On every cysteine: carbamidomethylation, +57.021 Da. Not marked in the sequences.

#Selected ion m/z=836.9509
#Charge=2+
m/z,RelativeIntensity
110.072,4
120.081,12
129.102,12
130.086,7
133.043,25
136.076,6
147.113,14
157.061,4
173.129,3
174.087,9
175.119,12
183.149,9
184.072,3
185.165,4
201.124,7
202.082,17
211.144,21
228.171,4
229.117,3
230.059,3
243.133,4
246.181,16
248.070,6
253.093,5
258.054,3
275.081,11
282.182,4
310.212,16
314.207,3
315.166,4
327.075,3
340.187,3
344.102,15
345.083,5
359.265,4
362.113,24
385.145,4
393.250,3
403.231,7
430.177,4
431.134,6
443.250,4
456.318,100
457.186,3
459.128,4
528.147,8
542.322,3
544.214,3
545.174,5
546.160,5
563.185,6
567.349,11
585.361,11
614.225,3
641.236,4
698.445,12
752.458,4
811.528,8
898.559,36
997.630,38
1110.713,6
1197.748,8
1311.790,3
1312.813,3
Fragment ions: y1-18 (129.10), y1-17 (130.09), C(cam) immonium (133.04), y1 (147.11), int SI-28 (173.13), a2 (174.09), int PL-28 (183.15), b2-18 (184.07), int SI (201.12), b2 (202.08), int PL (211.14), y2-18 (228.17), int SC-18 (230.06), int LE (243.13), y2 (246.18), int SC (248.07), int CN (275.08), int PLV (310.21), int SLL (314.21), int NSI (315.17), int LEP (340.19), b3-18 (344.10), b3-17 (345.08), y3 (359.27), b3 (362.11), int SLLE (443.25), y4 (456.32), b4-17 (459.13), b5-18 (545.17), b5-17 (546.16), b5 (563.19), y5-18 (567.35), y5 (585.36), y6 (698.45), y7 (811.53), y8 (898.56), y9 (997.63), y10 (1110.71), y11 (1197.75), y12 (1311.79)
ID: NSCNSIVSLLEPLVK
Est. probability: 0.99
Mods: only the fixed ones
Elemental formula: C72H125N19O24S
Error: +0.4 ppm
Source protein: Mediator of RNA polymerase II transcription subunit 24 (LOC118277876, A0A2H1WYQ2)

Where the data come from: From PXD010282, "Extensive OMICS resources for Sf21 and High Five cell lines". Organisms in this study: Spodoptera frugiperda and Trichoplusia ni. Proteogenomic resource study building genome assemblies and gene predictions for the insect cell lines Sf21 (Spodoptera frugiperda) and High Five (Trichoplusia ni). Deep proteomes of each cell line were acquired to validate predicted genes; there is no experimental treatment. Sample conditions: strain: Sf21; material: cells; extract: tryptic peptides, high pH reversed-phase prefractionated; method: MaxQuant Andromeda peak list, HCD FTMS. The digesting enzyme was trypsin. These are deconvoluted peaks, so an ion of higher charge, the precursor included, can appear at its 1+ m/z.